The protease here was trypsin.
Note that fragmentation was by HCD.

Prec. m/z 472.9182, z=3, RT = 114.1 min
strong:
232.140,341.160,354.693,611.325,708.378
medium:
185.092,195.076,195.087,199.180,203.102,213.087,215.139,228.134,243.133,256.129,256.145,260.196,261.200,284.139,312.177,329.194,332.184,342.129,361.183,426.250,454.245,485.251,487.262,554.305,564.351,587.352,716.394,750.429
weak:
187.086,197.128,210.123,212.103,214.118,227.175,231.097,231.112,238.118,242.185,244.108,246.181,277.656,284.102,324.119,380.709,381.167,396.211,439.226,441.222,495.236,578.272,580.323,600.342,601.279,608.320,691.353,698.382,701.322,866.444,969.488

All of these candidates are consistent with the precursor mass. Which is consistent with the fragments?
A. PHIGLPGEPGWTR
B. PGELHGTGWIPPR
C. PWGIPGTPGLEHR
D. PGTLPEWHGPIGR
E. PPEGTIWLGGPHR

C, i.e. PWGIPGTPGLEHR. The b and y ion matches total 0 for A, 0 for B, 12 for C, 2 for D and 1 for E.

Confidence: 0.99
Identified fragments: 238.12 internal PGT-H2O, 256.13 internal PGT, 256.15 a2, 277.66 y4++, 284.14 b2, 312.18 y2, 341.16 b3, 354.69 y6++, 396.21 y7-H2O++, 426.25 a4, 441.22 y3, 454.25 b4, 554.31 y4, 580.32 a6, 608.32 b6, 611.33 y5, 691.35 b7-H2O, 708.38 y6, 866.44 y8